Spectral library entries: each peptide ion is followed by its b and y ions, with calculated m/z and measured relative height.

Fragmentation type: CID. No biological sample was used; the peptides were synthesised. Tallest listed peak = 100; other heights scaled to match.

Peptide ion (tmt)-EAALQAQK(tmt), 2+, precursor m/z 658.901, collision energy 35
359.213 [74%] [b1] 376.276 [60%] [y1] 408.761 [1%] [y5^2] 430.250 [42%] [b2] 444.279 [4%] [y6^2] 501.287 [72%] [b3] 504.334 [39%] [y2] 575.371 [70%] [y3]
614.371 [84%] [b4] 703.430 [64%] [y4] 742.430 [69%] [b5] 813.467 [42%] [b6] 816.514 [59%] [y5] 887.551 [57%] [y6] 941.525 [45%] [b7] 958.588 [100%] [y7]

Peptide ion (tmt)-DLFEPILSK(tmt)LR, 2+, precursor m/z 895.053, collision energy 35
345.197 [24%] [b1] 458.281 [21%] [b2] 528.361 [18%] [y7^2] 592.882 [4%] [y8^2] 605.350 [31%] [b3] 645.461 [3%] [y3] 666.416 [4%] [y9^2] 722.958 [97%] [y10^2]
732.493 [11%] [y4] 734.392 [74%] [b4] 751.455 [6%] [b9^2] 807.997 [9%] [b10^2] 831.445 [7%] [b5] 845.577 [9%] [y5] 944.529 [7%] [b6] 958.661 [2%] [y6]
1055.714 [100%] [y7] 1057.613 [8%] [b7] 1144.645 [2%] [b8] 1184.756 [25%] [y8] 1331.825 [24%] [y9] 1444.909 [18%] [y10] 1501.903 [2%] [b9] 1614.987 [9%] [b10]

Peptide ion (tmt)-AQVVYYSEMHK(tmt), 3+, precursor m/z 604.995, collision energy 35
257.171 [24%] [y2^2] 301.207 [5%] [b1] 322.691 [16%] [y3^2] 376.276 [89%] [y1] 387.212 [3%] [y4^2] 429.266 [11%] [b2] 430.729 [19%] [y5^2] 512.260 [24%] [y6^2]
513.335 [100%] [y2] 528.334 [22%] [b3] 593.792 [73%] [y7^2] 627.403 [62%] [b4] 643.326 [11%] [y8^2] 644.375 [27%] [y3] 692.860 [3%] [y9^2] 719.355 [16%] [b10^2]
756.890 [11%] [y10^2] 773.418 [19%] [y4] 790.466 [54%] [b5] 860.450 [19%] [y5] 953.529 [14%] [b6] 1023.513 [5%] [y6] 1040.561 [5%] [b7] 1169.604 [16%] [b8]
1300.645 [11%] [b9]

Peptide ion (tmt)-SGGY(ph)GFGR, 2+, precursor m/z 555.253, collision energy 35
175.119 [25%] [y1] 232.140 [29%] [y2] 317.202 [30%] [b1] 368.644 [1%] [y6^2] 374.224 [16%] [b2] 379.209 [8%] [y3] 431.245 [12%] [b3] 436.230 [12%] [y4]
674.275 [25%] [b4] 679.260 [8%] [y5] 731.296 [42%] [b5] 736.281 [17%] [y6] 793.303 [60%] [y7] 878.365 [100%] [b6] 935.386 [94%] [b7]

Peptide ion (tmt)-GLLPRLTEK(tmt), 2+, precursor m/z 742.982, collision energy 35
287.192 [28%] [b1] 376.276 [71%] [y1] 383.760 [4%] [b5^2] 400.276 [77%] [b2] 438.279 [1%] [y5^2] 486.806 [22%] [y6^2] 490.826 [5%] [b7^2] 505.318 [17%] [y2]
513.360 [100%] [b3] 543.348 [8%] [y7^2] 555.348 [42%] [b8^2] 599.890 [12%] [y8^2] 606.366 [25%] [y3] 610.413 [2%] [b4] 719.450 [48%] [y4] 766.514 [19%] [b5]
875.551 [3%] [y5] 879.598 [5%] [b6] 972.604 [75%] [y6] 980.645 [12%] [b7] 1085.688 [26%] [y7] 1109.688 [76%] [b8] 1198.772 [6%] [y8]

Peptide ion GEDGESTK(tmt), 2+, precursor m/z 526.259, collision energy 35
187.071 [7%] [b2] 302.098 [15%] [b3] 347.203 [4%] [y4^2] 359.120 [4%] [b4] 375.713 [3%] [y5^2] 376.276 [56%] [y1] 433.227 [25%] [y6^2] 477.323 [58%] [y2]
488.162 [41%] [b5] 497.748 [4%] [y7^2] 564.355 [100%] [y3] 575.194 [19%] [b6] 676.242 [17%] [b7] 693.398 [12%] [y4] 750.419 [18%] [y5] 865.446 [6%] [y6]

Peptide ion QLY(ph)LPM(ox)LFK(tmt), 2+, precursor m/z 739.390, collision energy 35
242.150 [3%] [b2] 376.276 [89%] [y1] 392.235 [1%] [y4^2] 440.762 [61%] [y5^2] 485.180 [8%] [b3] 497.304 [10%] [y6^2] 523.344 [57%] [y2] 598.264 [35%] [b4]
618.819 [19%] [y7^2] 636.428 [46%] [y3] 675.361 [39%] [y8^2] 695.316 [47%] [b5] 783.464 [12%] [y4] 842.352 [10%] [b6] 880.516 [100%] [y5] 955.436 [12%] [b7]
993.600 [18%] [y6] 1102.504 [24%] [b8] 1236.630 [31%] [y7] 1349.714 [6%] [y8]

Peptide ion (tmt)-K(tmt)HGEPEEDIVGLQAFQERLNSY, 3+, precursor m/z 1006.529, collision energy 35
362.747 [1%] [b2^2] 391.258 [3%] [b3^2] 455.225 [3%] [y7^2] 455.779 [23%] [b4^2] 496.240 [1%] [y4] 504.306 [3%] [b5^2] 528.759 [4%] [y8^2] 568.827 [14%] [b6^2]
587.428 [10%] [b1] 628.307 [3%] [y10^2] 633.348 [13%] [b7^2] 652.341 [11%] [y5] 684.849 [2%] [y11^2] 690.862 [100%] [b8^2] 713.360 [3%] [y12^2] 724.487 [7%] [b2]
747.404 [53%] [b9^2] 762.894 [4%] [y13^2] 781.384 [14%] [y6] 796.938 [37%] [b10^2] 825.449 [90%] [b11^2] 881.991 [31%] [b12^2] 909.442 [14%] [y7] 910.551 [24%] [b4]
941.471 [3%] [y16^2] 946.020 [32%] [b13^2] 981.538 [20%] [b14^2] 1054.518 [8%] [y18^2] 1055.073 [7%] [b15^2] 1056.511 [26%] [y8] 1119.102 [11%] [b16^2] 1127.548 [29%] [y9]
1136.646 [2%] [b6] 1147.550 [2%] [y20^2] 1183.623 [12%] [b17^2] 1216.080 [1%] [y21^2] 1255.607 [22%] [y10] 1261.674 [7%] [b18^2] 1265.689 [3%] [b7] 1318.216 [5%] [b19^2]
1368.691 [7%] [y11] 1375.237 [2%] [b20^2] 1380.716 [4%] [b8] 1425.712 [37%] [y12] 1493.800 [4%] [b9] 1524.781 [12%] [y13] 1592.868 [3%] [b10] 1637.865 [9%] [y14]
1649.890 [1%] [b11] 1752.891 [2%] [y15] 1762.974 [1%] [b12] 1881.934 [1%] [y16]

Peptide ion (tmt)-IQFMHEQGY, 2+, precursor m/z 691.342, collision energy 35
239.103 [3%] [y2] 343.254 [3%] [b1] 367.161 [4%] [y3] 443.744 [15%] [b5^2] 471.313 [4%] [b2] 496.204 [2%] [y4] 508.265 [40%] [b6^2] 572.295 [100%] [b7^2]
600.805 [63%] [b8^2] 618.381 [9%] [b3] 633.263 [10%] [y5] 749.422 [28%] [b4] 764.303 [3%] [y6] 886.481 [28%] [b5] 911.372 [2%] [y7] 1015.523 [31%] [b6]
1039.430 [1%] [y8]